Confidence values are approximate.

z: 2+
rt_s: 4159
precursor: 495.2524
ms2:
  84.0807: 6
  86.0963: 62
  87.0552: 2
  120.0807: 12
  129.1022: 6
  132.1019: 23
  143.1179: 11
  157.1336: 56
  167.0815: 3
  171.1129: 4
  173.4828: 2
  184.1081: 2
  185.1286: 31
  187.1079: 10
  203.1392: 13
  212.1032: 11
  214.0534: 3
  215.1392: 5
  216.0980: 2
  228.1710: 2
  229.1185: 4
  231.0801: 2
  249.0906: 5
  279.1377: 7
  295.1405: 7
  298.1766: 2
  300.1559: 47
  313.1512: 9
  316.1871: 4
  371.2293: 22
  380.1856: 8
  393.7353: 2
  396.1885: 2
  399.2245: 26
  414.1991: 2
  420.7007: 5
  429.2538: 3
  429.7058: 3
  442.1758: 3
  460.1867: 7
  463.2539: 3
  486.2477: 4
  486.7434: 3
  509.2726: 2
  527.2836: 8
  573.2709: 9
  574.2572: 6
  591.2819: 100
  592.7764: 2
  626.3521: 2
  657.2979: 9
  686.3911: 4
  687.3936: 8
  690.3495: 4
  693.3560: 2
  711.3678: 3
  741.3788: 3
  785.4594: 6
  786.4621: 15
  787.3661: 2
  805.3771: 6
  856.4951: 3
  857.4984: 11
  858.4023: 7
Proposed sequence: ALDVPNTM(ox)L (confidence 0.99)
Mods: oxidation on M8
Molecular formula: C42H72N10O15S
Mass error: +0.3 ppm
Share of listed intensity explained: 77%
Neutral mass: 988.490 Da
Fragment annotation: imm(L/I) = 86.0963 | imm(N) = 87.0552 | y1 = 132.1019 | a2 = 157.1336 | PN-CO internal = 184.1081 | b2 = 185.1286 | PN internal = 212.1032 | y2-CH4SO = 215.1392 | NT internal = 216.0980 | LD internal = 229.1185 | TM(ox)-H2O internal = 231.0801 | TM(ox) internal = 249.0906 | y2 = 279.1377 | PNT-H2O internal = 295.1405 | b3 = 300.1559 | PNT internal = 313.1512 | y3-CH4SO = 316.1871 | a4 = 371.2293 | y3 = 380.1856 | b4 = 399.2245 | PNTM(ox) internal = 460.1867 | precursor-CH4SO^2 = 463.2539 | precursor-H2O^2 = 486.2477 | precursor-NH3^2 = 486.7434 | y5-CH4SO = 527.2836 | y5-H2O = 573.2709 | y5-NH3 = 574.2572 | y5 = 591.2819 | y6-CH4SO = 626.3521 | y6 = 690.3495 | b7-H2O = 693.3560 | b7 = 711.3678 | y7-CH4SO = 741.3788 | y7-H2O = 787.3661 | y7 = 805.3771 | b8 = 858.4023

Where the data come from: The sample material stems from Homo sapiens. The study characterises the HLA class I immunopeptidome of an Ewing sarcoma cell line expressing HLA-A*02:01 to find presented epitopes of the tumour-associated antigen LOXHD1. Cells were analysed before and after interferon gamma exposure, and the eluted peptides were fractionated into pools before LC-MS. Sample conditions: run type: fraction series; strain: SK-N-MC expressing HLA-A*02:01; material: cells; health: Ewing sarcoma; treatment: interferon gamma; dose: 100 IU/mL; time: 24 h; extract: HLA class I peptides (bb7.2 immunoprecipitation); fraction: 2. These peptides were analyzed without prior protease digestion. MS instrument: Orbitrap Fusion | fragmentation: HCD.